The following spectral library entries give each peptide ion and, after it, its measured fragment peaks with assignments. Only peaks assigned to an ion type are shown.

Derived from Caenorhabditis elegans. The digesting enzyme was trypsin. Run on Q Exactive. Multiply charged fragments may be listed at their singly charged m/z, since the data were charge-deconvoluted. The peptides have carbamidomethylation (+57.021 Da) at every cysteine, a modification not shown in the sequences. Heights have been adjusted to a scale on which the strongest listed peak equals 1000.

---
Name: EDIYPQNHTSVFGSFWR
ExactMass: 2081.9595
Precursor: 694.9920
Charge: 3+
Mz: [217.080, 226.118, 227.066, 245.076, 358.160, 652.318, 772.878, 773.371, 799.388, 985.489, 1086.538, 1223.599, 1562.750, 1725.813]
ab: [59, 70, 139, 329, 147, 135, 110, 147, 265, 214, 327, 171, 1000, 294]
ion: ["a2+", "int. PQ", "b2-H2O+", "b2+", "b3+", "y5+", "y13-H2O++", "y13-NH3++", "y6+", "y8+", "y9+", "y10+", "y13+", "y14+"]
Assignment confidence: 99%

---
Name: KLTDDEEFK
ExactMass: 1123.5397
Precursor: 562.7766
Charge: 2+
Mz: [147.113, 224.175, 225.160, 294.181, 405.210, 554.263, 667.295, 782.322, 883.364, 978.439, 996.456]
ab: [533, 69, 56, 339, 58, 111, 150, 58, 1000, 142, 619]
ion: ["y1+", "b2-H2O+", "b2-NH3+", "y2+", "y3-H2O+", "parent-NH3++", "y5+", "y6+", "y7+", "b8+", "y8+"]
Assignment confidence: 99%

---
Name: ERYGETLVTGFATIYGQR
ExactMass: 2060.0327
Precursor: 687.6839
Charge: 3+
Mz: [159.077, 175.119, 201.123, 306.144, 360.200, 506.233, 523.262, 636.349, 718.313, 736.326, 808.432, 821.415, 831.397, 849.410, 920.485, 948.476, 955.502, 1012.522, 1049.532, 1088.536, 1106.548, 1113.572, 1407.686]
ab: [120, 209, 102, 106, 180, 94, 421, 224, 174, 297, 317, 307, 146, 1000, 265, 593, 129, 258, 126, 107, 544, 214, 94]
ion: ["int. TG", "y1+", "int. VT", "int. TGF", "y3+", "b4+", "y4+", "y5+", "b6-H2O+", "b6+", "y7+", "a7+", "b7-H2O+", "b7+", "a8+", "b8+", "y8+", "y9+", "b9+", "b10-H2O+", "b10+", "y10+", "b13-H2O+"]
Assignment confidence: 99%

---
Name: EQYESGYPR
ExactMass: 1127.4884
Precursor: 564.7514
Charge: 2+
Mz: [175.119, 240.096, 255.146, 272.170, 492.255, 579.286, 708.327, 871.395]
ab: [621, 128, 158, 307, 139, 865, 292, 1000]
ion: ["y1+", "b2-H2O+", "y2-NH3+", "y2+", "y4+", "y5+", "y6+", "y7+"]
Assignment confidence: 99%